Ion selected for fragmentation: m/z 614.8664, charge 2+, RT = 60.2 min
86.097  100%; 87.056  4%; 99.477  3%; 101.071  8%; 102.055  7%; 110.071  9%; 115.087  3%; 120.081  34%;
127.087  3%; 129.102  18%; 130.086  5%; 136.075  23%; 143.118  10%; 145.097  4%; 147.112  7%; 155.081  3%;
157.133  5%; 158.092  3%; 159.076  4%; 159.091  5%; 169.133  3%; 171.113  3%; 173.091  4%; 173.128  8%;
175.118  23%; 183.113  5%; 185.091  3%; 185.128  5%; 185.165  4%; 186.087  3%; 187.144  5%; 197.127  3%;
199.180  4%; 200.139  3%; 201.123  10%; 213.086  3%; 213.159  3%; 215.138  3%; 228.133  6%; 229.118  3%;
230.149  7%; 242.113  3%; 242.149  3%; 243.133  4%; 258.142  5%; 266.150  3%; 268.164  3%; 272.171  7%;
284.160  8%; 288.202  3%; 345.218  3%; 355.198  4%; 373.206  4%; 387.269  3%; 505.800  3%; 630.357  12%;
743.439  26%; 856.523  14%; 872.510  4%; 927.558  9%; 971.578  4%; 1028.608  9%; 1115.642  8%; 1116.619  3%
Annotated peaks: 175.118 -> y1 +R, 288.202 -> y2 +L, 387.269 -> y3 +V, 630.357 -> y5 +NE, 743.439 -> y6 +L, 856.523 -> y7 +I, 927.558 -> y8 +A, 1028.608 -> y9 +T, 1115.642 -> y10 +S, 201.123 -> b2 +IS, 373.206 -> b4 +TA, 158.092 -> y1-NH3, 505.800 -> y9-H2O++, 183.113 -> b2-H2O, 284.160 -> b3-H2O, 355.198 -> b4-H2O, 173.128 -> a2, 145.097 -> int TA-CO, 155.081 -> int TA-H2O, 157.133 -> int AI-CO, 173.091 -> int TA, 185.128 -> int AI, 185.165 -> int VL-CO, 200.139 -> int LN-CO, 213.159 -> int VL, 228.133 -> int LN, 229.118 -> int EV, 86.097 -> L/I immonium, 87.056 -> N immonium, 102.055 -> E immonium
Top hit: ISTAILNEVLR
Confidence: very high, 99%
Close rivals: none found
PTMs: none
Theoretical neutral mass: 1227.7187 Da
Mass error: -0.4 ppm
Explained intensity: 59%
Backbone bonds with an ion: 9 of 10
Order taken from the database: N7-E8

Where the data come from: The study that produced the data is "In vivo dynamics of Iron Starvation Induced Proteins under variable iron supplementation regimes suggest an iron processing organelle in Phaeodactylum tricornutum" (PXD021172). The sample material stems from Phaeodactylum tricornutum. Recorded for this sample: material: cells. The protease used was trypsin. The data come from Q Exactive Plus.